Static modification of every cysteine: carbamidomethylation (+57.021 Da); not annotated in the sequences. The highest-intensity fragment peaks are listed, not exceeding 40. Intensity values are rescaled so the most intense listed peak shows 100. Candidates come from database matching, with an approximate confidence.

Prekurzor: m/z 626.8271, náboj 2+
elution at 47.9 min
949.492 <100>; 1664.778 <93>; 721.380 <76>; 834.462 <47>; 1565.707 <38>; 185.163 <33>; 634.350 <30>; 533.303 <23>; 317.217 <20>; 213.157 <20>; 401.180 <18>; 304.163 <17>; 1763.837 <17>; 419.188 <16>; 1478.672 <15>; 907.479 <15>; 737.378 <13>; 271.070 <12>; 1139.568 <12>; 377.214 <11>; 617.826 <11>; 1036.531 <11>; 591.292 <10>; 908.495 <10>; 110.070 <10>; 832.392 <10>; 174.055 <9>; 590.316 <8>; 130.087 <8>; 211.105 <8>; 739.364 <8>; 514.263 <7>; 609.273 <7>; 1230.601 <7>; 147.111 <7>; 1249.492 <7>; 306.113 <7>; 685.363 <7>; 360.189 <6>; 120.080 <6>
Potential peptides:
1. LW[Trp->Kynurenin]DLSTGVTTR	0.90
PTMs: oxidation to kynurenine on W2 | Calculated mass: 1251.6459 Da | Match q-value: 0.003 | Measured neutral mass: 1251.640 Da | Residues whose order the peaks leave open: G7-V8, T9-R11
Ions assigned: 377.214 -> y3+, 533.303 -> y5+, 634.350 -> y6+, 721.380 -> y7+, 834.462 -> y8+, 949.492 -> y9+, 1139.568 -> y10+, 304.163 -> b2+, 419.188 -> b3+, 360.189 -> y3-NH3+, 401.180 -> b3-H2O+, 514.263 -> b4-H2O+, 617.826 -> p-H2O++

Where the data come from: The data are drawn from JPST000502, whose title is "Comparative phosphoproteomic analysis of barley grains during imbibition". The digesting enzyme was trypsin. Instrument: TripleTOF 5600.